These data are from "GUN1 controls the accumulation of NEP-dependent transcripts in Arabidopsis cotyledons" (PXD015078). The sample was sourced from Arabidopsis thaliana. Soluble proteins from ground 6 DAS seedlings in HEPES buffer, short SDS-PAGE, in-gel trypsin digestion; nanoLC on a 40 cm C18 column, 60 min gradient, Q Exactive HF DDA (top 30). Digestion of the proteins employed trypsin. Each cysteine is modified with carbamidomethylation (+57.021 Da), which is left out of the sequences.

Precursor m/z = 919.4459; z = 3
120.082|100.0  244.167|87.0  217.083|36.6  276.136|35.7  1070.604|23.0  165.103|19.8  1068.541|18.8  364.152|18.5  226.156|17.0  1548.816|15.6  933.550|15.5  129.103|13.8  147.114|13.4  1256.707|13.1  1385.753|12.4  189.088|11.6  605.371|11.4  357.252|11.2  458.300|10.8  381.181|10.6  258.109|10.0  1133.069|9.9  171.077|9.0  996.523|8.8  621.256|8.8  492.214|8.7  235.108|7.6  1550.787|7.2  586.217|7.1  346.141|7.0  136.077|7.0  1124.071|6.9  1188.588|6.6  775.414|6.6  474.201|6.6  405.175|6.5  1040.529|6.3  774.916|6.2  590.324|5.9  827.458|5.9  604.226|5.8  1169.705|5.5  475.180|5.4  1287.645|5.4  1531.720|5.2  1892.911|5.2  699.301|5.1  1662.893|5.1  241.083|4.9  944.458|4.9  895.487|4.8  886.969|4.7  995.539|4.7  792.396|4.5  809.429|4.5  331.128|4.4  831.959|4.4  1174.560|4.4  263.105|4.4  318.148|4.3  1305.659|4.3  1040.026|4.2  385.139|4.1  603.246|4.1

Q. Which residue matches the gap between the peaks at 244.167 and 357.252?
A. Measured gap 113.085 versus residue mass 113.084: a match to leucine or isoleucine (L/I).

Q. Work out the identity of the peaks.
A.
m/z 147.114: y1 +K
m/z 244.167: y2 +P
m/z 357.252: y3 +L
m/z 458.300: y4 +T
m/z 605.371: y5 +F
m/z 933.550: y8 +SQI
m/z 1070.604: y9 +H
m/z 1256.707: y11 +SV
m/z 1385.753: y12 +E
m/z 1548.816: y13 +Y
m/z 774.916: y13++
m/z 895.487: y15++ +QL
m/z 996.523: y17++ +SD
m/z 1040.026: y18++ +S
m/z 1068.541: y19++ +G
m/z 1133.069: y20++ +E
m/z 217.083: b2 +TD
m/z 364.152: b3 +F
m/z 492.214: b4 +Q
m/z 621.256: b5 +E
m/z 129.103: y1-H2O
m/z 226.156: y2-H2O
m/z 886.969: y15-NH3++
m/z 1124.071: y20-H2O++
m/z 1188.588: y21-NH3++
m/z 346.141: b3-H2O
m/z 474.201: b4-H2O
m/z 475.180: b4-NH3
m/z 603.246: b5-H2O
m/z 604.226: b5-NH3
m/z 189.088: a2
m/z 235.108: int DF-CO
m/z 258.109: int QE
m/z 263.105: int DF
m/z 276.136: int FQ
m/z 331.128: int SDQ
m/z 120.082: Imm-F
m/z 136.077: Imm-Y
m/z 775.414: y13++ M+1
m/z 1040.529: y18++ M+1

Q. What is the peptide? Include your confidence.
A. TDFQEGSSDQLYESVHSQIFTLPK
Confidence: secure, 99%

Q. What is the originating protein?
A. Persulfide dioxygenase ETHE1 homolog, mitochondrial (GLY3, Q9C8L4), residues 201 to 224.

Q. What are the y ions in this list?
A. y1, y2, y3, y4, y5, y8, y9, y11, y12, y13, y15, y17, y18, y19 and y20.